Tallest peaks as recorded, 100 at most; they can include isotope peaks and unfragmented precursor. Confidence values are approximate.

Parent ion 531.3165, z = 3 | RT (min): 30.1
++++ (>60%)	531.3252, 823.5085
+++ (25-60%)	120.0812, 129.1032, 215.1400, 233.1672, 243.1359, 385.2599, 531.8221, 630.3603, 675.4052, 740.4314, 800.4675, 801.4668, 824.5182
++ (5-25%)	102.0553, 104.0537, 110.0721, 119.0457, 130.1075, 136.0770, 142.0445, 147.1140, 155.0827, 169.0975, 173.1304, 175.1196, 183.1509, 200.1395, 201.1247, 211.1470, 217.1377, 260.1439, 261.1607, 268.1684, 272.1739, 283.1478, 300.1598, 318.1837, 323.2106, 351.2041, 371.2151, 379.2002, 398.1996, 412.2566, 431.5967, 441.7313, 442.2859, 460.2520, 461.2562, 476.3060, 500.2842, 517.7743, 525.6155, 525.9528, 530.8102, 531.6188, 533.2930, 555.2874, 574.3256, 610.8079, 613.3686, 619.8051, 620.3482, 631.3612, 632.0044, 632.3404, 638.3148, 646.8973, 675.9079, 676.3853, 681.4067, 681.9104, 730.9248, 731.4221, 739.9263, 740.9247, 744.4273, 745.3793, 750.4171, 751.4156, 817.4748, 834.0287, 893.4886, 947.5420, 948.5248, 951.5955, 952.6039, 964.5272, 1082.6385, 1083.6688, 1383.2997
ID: IEGPLMKPLIDIPR (firm)
PTMs: none | Monoisotopic mass: 1590.9167 Da | Precursor error: +6.9 ppm | Intensity explained: 39% | Backbone bonds with an ion: 11 of 13 | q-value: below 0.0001 | Source protein: Phosphate-specific transport system accessory protein PhoU (DEACI_0986, A0A8S0WM61) | Position in protein: 107-120 | Protein's organism: Acididesulfobacillus acetoxydans | Neutral mass: 1590.928 Da | Order not fixed by the main ion series: P4-L5, P8-L9
Annotated peaks:
102.0553 E immonium
104.0537 M immonium
175.1196 y1
215.1400 a2
243.1359 b2
268.1684 internal GPL
272.1739 y2
300.1598 b3
379.2002 b4-18
385.2599 y3
412.2566 y7^2+
431.5967 y11^3+
476.3060 y8^2+
500.2842 y4
613.3686 y5
646.8973 y11^2+
675.4052 y12^2+
675.9079 y12^2+ iso1
730.9248 y13-18^2+
731.4221 y13-18^2+ iso1
739.9263 y13^2+
740.4314 y13^2+ iso1
823.5085 y7
824.5182 y7 iso1
951.5955 y8
952.6039 y8 iso1
1082.6385 y9

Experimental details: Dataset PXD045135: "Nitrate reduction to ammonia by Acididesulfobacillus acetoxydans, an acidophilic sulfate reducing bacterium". Biological source: Acididesulfobacillus acetoxydans. Experimental condition: strain: DSM 29876; material: cells; medium: anoxic basal medium with glycerol and yeast extract; time: mid-exponential phase; treatment: nitrate as electron acceptor (20 mM nitrate). Proteolysis was carried out with trypsin. Instrument: Orbitrap Exploris 480 (fragmentation by HCD).